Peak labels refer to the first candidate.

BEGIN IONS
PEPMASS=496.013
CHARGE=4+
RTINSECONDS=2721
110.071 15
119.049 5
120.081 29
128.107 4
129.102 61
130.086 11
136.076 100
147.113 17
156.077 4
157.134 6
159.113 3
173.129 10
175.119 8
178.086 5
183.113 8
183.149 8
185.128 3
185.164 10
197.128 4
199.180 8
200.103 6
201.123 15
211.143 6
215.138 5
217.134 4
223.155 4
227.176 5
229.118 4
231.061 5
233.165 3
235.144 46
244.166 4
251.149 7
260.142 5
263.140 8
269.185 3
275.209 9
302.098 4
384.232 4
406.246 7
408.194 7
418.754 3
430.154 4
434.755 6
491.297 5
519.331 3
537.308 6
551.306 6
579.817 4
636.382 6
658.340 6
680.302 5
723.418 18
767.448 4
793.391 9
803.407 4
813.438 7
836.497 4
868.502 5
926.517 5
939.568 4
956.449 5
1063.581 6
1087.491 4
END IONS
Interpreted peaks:
ion	m/z
y1 +K	147.113
y2 +K	275.209
y3 +M	406.246
y4 +L	519.331
y6 +YM	813.438
y7 +I	926.517
y8 +H	1063.581
y13^2	803.407
b2 +YV	263.140
y1-H2O	129.102
y1-NH3	130.086
a2	235.144
DDA internal	302.098
IYM internal	408.194
DDAQ internal	430.154
immonium H	110.071
immonium Y	136.076
Peptide candidates:
1. YVLDDAQLHIYMLMKK 99%
Modified residues: none
Calculated mass: 1980.0213 Da
Order not shown by the fragments: Y1-V2, D4-L8, Y11-M12

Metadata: The technique used to fragment the peptides was HCD. Origin: chemical peptide synthesis.